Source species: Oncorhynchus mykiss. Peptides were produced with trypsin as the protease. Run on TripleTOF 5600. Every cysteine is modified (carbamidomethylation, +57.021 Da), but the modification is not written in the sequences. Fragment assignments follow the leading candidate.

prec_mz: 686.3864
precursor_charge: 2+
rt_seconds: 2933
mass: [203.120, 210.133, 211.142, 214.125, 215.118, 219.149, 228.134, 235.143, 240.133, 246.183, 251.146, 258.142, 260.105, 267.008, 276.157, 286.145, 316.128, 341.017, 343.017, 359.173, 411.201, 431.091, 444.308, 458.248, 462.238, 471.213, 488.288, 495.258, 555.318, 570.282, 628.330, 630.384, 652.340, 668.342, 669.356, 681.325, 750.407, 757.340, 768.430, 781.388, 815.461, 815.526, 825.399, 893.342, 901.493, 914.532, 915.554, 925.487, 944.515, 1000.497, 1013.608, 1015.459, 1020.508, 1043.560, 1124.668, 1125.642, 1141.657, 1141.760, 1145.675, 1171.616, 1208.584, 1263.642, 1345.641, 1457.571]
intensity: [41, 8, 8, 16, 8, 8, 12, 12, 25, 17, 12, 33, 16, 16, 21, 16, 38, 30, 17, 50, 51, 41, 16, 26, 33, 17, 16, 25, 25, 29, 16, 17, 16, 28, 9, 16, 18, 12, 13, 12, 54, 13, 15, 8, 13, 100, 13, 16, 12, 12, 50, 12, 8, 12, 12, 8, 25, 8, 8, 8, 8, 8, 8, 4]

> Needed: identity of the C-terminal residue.
Lysine [K].

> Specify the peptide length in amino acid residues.
13 residues in total.

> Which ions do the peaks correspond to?
246.183 is y2 +VK, 630.384 is y6, 815.461 is y8 +NA, 914.532 is y9 +V, 1013.608 is y10 +V, 1141.657 is y11 +Q, 359.173 is b3 +VMQ, 458.248 is b4 +V, 628.330 is y12-NH3++, 203.120 is a2

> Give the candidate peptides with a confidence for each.
VMQVVNADAVVVK
Certainty: almost certain, 99%